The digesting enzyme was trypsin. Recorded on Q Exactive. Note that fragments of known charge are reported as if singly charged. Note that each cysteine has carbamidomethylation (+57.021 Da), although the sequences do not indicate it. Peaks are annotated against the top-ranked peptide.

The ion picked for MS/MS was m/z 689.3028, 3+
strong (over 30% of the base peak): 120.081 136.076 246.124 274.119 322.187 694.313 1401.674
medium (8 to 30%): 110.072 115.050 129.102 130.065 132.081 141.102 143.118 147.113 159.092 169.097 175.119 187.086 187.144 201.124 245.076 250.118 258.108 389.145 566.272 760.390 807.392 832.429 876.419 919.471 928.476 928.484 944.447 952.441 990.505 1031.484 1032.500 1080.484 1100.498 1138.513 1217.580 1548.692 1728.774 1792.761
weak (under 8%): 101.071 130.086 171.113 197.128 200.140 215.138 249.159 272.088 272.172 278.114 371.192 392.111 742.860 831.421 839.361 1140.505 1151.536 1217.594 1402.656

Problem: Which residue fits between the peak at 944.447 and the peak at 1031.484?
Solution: The distance between the peaks is 87.037, which fits the residue mass of serine (S), 87.032.

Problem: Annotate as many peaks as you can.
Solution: {"175.119": "y1", "322.187": "y2", "694.313": "y6", "807.392": "y7", "944.447": "y8", "1031.484": "y9", "1217.594": "y11", "1401.674": "y13", "1548.692": "y14", "1792.761": "y16", "274.119": "b2", "389.145": "b3", "1728.774": "y16-CH4SO", "246.124": "a2", "143.118": "internal LG-CO", "171.113": "internal LG", "245.076": "internal DE", "258.108": "internal GAE", "371.192": "internal PSSV", "392.111": "internal DEM[Oxidation]", "110.072": "H immonium", "120.081": "F immonium", "159.092": "W immonium"}

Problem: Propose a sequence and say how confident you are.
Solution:
1) SWDEM[Oxidation]PSSVSHLGAEDFR: 99%